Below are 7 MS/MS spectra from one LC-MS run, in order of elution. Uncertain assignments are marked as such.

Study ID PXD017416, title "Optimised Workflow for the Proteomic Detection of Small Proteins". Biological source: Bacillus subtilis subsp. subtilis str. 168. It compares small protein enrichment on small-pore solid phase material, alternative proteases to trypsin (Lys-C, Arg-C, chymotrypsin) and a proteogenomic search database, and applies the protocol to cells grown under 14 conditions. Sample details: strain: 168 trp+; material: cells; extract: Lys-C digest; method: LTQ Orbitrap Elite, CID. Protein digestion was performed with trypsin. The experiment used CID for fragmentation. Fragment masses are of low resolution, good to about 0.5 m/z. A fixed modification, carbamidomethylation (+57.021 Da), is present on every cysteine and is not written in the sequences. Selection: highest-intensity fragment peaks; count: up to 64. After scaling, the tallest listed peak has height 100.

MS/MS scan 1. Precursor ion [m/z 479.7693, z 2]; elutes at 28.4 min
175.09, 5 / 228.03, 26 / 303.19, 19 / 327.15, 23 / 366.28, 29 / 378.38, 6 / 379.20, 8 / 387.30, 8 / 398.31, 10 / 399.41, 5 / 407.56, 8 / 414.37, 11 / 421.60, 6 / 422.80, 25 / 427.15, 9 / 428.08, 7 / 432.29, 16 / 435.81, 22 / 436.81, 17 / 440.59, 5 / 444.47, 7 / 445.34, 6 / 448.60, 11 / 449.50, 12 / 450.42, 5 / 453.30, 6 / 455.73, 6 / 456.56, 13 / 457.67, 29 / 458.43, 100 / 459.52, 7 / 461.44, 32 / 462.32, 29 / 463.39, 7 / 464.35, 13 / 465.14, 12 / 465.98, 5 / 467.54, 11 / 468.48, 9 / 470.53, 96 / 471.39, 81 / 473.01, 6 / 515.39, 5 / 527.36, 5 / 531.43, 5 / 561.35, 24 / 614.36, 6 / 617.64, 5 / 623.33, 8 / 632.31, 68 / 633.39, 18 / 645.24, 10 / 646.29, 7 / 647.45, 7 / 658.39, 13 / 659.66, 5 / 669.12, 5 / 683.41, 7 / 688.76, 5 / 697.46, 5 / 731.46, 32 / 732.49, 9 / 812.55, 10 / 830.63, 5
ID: [+43.0058]-AIVAEERK (high)
Matched intensity: 40%
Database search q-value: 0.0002
Species: Bacillus subtilis
Fragment ions: 303.19 y2, 432.29 y3, 561.35 y4, 632.31 y5, 731.46 y6, 366.28 y6(2+), 422.80 y7(2+), 228.03 b2, 327.15 b3, 398.31 b4, 527.36 b5, 812.55 b7, 614.36 y5-H2O, 470.53 prec-H2O(2+), 633.39 y5 isotope, 732.49 y6 isotope

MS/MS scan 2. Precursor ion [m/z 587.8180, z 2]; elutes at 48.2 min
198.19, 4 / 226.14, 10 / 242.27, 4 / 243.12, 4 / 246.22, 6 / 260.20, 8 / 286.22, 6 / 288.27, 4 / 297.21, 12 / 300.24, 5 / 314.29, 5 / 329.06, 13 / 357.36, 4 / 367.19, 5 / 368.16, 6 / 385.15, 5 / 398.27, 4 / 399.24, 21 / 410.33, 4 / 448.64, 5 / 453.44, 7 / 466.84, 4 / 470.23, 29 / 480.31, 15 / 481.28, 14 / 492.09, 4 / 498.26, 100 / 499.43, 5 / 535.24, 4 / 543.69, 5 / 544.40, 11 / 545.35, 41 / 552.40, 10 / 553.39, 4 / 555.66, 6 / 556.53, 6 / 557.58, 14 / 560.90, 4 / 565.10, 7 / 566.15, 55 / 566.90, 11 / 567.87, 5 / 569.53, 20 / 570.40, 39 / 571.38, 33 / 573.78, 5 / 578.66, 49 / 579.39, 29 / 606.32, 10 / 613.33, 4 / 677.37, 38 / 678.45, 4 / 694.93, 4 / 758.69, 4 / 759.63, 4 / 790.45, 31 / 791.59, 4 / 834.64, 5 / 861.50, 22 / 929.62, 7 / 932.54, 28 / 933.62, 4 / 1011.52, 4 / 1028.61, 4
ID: K[+43.0058]AAALANMDVK (moderate); [+43.0058]-KAAALANMDVK (very low)
Too few site-determining ions to place the modification firmly.
Species: Bacillus subtilis
Fragment ions, taking the likeliest candidate: 246.22 y2, 606.32 y5, 677.37 y6, 790.45 y7, 861.50 y8, 932.54 y9, 466.84 y9(2+), 243.12 b2, 314.29 b3, 385.15 b4, 498.26 b5, 929.62 b9, 1028.61 b10, 226.14 b2-NH3, 297.21 b3-NH3, 367.19 b4-H2O, 368.16 b4-NH3, 480.31 b5-H2O, 552.40 b6-NH3, 1011.52 b10-NH3, 286.22 a3, 578.66 prec-H2O(2+), 499.43 b5 isotope, 553.39 b6-NH3 isotope, 678.45 y6 isotope, 791.59 y7 isotope, 933.62 y9 isotope

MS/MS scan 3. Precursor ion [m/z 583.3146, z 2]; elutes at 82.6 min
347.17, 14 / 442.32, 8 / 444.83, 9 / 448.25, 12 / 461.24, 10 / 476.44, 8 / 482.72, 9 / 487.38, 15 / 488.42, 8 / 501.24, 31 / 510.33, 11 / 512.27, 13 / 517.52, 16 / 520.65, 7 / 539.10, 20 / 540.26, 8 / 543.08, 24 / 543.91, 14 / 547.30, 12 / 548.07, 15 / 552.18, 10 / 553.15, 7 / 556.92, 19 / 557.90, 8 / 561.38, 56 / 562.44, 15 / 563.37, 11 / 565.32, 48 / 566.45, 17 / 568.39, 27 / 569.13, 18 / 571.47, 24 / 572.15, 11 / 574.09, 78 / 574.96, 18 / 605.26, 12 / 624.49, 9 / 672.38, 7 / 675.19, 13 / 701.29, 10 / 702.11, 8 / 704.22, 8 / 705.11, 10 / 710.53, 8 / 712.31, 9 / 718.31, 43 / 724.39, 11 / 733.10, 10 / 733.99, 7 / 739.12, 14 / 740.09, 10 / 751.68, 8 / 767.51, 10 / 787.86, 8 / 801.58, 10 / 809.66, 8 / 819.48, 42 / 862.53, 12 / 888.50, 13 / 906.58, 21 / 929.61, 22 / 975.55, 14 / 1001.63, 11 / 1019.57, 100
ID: N[+0.9840]GRIYLTSIQ (high)
Matched intensity: 41%
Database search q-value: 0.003
Species: Bacillus subtilis
Fragment ions: 347.17 y3, 448.25 y4, 561.38 y5, 724.39 y6, 442.32 b4, 605.26 b5, 718.31 b6, 819.48 b7, 906.58 b8, 1019.57 b9, 975.55 y8-H2O, 888.50 b8-H2O, 1001.63 b9-H2O, 574.09 prec-H2O(2+), 562.44 y5 isotope

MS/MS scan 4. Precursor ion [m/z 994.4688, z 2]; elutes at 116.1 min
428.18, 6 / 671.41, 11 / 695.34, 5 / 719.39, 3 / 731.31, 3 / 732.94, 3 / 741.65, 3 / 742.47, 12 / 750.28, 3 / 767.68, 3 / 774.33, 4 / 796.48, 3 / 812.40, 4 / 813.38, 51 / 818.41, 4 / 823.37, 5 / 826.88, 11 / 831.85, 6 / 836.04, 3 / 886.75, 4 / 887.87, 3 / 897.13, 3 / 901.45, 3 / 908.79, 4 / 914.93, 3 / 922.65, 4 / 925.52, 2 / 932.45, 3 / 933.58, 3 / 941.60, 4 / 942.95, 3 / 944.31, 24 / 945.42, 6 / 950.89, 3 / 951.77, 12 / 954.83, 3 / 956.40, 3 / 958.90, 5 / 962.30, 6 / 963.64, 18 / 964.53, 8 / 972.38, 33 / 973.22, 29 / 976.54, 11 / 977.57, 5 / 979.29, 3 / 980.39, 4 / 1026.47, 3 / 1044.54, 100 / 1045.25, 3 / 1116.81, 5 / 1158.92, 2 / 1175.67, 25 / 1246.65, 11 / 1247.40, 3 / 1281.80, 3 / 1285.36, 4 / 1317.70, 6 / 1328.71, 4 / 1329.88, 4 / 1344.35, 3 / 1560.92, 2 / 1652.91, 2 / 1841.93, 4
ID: [+43.0058]-GEVVNEAAMPDLTDDQLK (low)
Fragment ions: 719.39 y6, 1044.54 y9, 1175.67 y10, 1246.65 y11, 1317.70 y12, 1560.92 y14, 428.18 b4, 671.41 b6, 742.47 b7, 813.38 b8, 944.31 b9, 1841.93 b17, 1026.47 y9-H2O, 796.48 b8-NH3, 945.42 b9 isotope

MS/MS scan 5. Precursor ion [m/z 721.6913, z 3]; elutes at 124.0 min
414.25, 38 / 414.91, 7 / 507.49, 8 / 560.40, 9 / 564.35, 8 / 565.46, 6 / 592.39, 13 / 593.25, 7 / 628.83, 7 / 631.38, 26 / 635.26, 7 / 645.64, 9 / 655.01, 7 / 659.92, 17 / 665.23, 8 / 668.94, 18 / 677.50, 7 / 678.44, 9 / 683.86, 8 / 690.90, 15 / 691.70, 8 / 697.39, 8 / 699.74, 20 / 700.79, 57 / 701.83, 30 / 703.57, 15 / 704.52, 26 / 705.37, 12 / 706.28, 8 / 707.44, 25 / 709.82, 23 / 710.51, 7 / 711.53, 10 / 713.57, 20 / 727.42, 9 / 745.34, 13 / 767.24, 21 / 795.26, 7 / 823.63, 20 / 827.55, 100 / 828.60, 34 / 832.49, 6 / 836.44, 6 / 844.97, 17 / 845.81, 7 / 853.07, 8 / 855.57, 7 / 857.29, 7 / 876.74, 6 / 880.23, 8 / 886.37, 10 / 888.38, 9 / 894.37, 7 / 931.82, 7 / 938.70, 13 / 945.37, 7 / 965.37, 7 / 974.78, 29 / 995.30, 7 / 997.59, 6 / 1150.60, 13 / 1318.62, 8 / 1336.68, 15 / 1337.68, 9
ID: NTPFN[+0.9840]GISCTGWPVATIAAGK (low); N[+0.9840]TPFNGISCTGWPVATIAAGK (very low)
Too few site-determining ions to place the modification firmly.
Fragment ions, taking the likeliest candidate: 560.40 y6, 631.38 y7, 827.55 y9, 414.25 y9(2+), 507.49 y10(2+), 709.82 y14(2+), 795.26 y16(2+), 974.78 y19(2+), 745.34 b7, 832.49 b8, 1150.60 b11, 1336.68 b12, 668.94 b12(2+), 727.42 b7-H2O, 1318.62 b12-H2O, 659.92 b12-H2O(2+), 828.60 y9 isotope, 1337.68 b12 isotope

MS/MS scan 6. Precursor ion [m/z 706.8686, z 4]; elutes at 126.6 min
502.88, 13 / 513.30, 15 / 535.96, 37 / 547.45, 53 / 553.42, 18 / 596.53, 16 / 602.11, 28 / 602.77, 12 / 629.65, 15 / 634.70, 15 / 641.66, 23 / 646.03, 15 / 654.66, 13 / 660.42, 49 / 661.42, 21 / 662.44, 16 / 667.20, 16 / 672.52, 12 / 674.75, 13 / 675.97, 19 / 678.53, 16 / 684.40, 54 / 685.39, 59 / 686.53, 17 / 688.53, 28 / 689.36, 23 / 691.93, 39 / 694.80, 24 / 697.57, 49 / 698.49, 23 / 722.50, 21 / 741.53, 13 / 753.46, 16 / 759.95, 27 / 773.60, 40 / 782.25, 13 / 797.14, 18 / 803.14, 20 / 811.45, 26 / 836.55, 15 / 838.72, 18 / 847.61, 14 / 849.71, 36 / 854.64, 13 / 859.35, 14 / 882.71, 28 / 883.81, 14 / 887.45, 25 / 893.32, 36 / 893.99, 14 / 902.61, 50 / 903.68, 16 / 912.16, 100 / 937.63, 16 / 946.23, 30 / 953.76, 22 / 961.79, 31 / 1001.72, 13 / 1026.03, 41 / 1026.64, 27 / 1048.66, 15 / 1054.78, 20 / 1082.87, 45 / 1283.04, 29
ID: DPIHRQAPSFDQLSTEVEILETGIK selected as M+1 (high)
Matched intensity: 29%
Species: Bacillus subtilis
Fragment ions: 547.45 y5, 660.42 y6, 773.60 y7, 902.61 y8, 1001.72 y9, 753.46 b13(2+), 797.14 b14(2+), 847.61 b15(2+), 961.79 b17(2+), 1026.03 b18(2+), 1082.87 b19(2+), 1283.04 b23(2+), 893.32 b24(3+), 661.42 y6 isotope, 903.68 y8 isotope

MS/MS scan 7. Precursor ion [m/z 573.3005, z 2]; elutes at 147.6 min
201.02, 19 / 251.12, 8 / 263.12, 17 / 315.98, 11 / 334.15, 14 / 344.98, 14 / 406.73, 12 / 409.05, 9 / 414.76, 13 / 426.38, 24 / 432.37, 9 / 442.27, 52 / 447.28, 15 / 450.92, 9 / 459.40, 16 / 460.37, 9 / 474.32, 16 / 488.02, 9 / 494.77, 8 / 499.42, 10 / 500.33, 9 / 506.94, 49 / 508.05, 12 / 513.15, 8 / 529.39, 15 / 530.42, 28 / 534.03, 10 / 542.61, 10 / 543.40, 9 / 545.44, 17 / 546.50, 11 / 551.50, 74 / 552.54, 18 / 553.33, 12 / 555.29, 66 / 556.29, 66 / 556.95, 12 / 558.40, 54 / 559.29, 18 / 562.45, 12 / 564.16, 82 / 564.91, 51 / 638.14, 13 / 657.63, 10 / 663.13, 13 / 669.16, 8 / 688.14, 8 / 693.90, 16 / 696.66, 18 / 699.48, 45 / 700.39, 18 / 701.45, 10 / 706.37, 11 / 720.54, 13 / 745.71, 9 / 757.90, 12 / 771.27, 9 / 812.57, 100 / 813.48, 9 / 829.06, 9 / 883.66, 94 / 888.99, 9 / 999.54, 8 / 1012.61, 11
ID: [+43.0058]-LLRSWLAED (high)
Matched intensity: 39%
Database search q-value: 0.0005
Species: Bacillus subtilis
Fragment ions: 263.12 y2, 334.15 y3, 447.28 y4, 720.54 y6, 426.38 b3, 699.48 b5, 812.57 b6, 883.66 b7, 442.27 b7(2+), 1012.61 b8, 506.94 b8(2+), 564.16 prec-H2O(2+), 700.39 b5 isotope, 813.48 b6 isotope